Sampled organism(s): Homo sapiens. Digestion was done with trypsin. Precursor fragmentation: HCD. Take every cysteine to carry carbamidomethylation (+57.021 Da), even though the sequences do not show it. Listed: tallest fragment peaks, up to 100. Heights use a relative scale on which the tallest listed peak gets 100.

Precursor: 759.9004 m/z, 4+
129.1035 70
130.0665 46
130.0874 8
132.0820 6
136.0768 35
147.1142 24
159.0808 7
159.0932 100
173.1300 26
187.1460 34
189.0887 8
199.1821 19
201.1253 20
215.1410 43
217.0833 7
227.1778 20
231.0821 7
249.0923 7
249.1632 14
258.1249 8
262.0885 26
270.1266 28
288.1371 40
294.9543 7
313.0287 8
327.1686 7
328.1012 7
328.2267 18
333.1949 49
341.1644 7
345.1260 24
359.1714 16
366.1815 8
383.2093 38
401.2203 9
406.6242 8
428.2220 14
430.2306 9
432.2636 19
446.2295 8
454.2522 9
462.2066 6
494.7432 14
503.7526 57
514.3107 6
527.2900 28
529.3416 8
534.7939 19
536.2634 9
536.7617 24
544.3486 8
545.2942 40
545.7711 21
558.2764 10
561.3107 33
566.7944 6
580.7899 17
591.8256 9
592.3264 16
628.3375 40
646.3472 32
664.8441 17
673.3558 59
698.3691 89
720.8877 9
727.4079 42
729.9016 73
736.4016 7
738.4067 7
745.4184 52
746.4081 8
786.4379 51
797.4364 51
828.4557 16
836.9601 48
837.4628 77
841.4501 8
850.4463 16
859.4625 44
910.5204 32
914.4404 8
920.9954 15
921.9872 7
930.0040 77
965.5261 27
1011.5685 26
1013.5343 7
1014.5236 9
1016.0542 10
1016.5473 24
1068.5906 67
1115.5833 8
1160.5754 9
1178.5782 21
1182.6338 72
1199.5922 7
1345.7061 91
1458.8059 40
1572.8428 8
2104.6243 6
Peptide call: DTKTVTVNM(ox)TAWTIIYNGTLVHEVWK
Conf.: 0.99
Modified residues: oxidation on M9
Elemental formula: C138H214N34O41S
Matched intensity: 86%
Source protein: Protein-glutamine gamma-glutamyltransferase E (TGM3, Q08188)
Residues: 511-536
Species: Homo sapiens
Measured neutral mass: 3035.572 Da
Ions assigned: 147.1142: y1+; 333.1949: y2+; 432.2636: y3+; 561.3107: y4+; 698.3691: y5+; 797.4364: y6+; 910.5204: y7+; 1011.5685: y8+; 1068.5906: y9+; 534.7939: y9++; 1182.6338: y10+; 591.8256: y10++; 1345.7061: y11+; 673.3558: y11++; 1458.8059: y12+; 729.9016: y12++; 786.4379: y13++; 836.9601: y14++; 930.0040: y15++; 965.5261: y16++; 1016.0542: y17++; 217.0833: b2+; 446.2295: b4+; 545.2942: b5+; 646.3472: b6+; 745.4184: b7+; 859.4625: b8+; 430.2306: b8++; 503.7526: b9++; 1178.5782: b11+; 129.1035: y1-H2O+; 130.0874: y1-NH3+; 664.8441: y11-NH3++; 720.8877: y12-H2O++; 828.4557: y14-NH3++; 920.9954: y15-H2O++; 327.1686: b3-H2O+; 428.2220: b4-H2O+; 527.2900: b5-H2O+; 628.3375: b6-H2O+; 727.4079: b7-H2O+; 841.4501: b8-H2O+; 494.7432: b9-H2O++; 545.7711: b10-NH3++; 1160.5754: b11-H2O+; 580.7899: b11-H2O++; 189.0887: a2+; 173.1300: TV-CO internal; 187.1460: TI-CO internal; 199.1821: II-CO internal; 201.1253: TV internal; 215.1410: TI internal; 227.1778: II internal; 231.0821: M(ox)T-H2O internal; 249.0923: M(ox)T internal; 258.1249: AW internal; 262.0885: NM(ox) internal; 270.1266: WT-H2O internal; 288.1371: WT internal; 328.2267: TII internal; 341.1644: TAW-H2O internal; 359.1714: TAW internal; 366.1815: VHE internal; 383.2093: WTI-H2O internal; 401.2203: WTI internal; 462.2066: TVNM(ox) internal; 514.3107: WTII internal; 136.0768: immonium Y; 159.0932: immonium W; 837.4628: y14++ 13C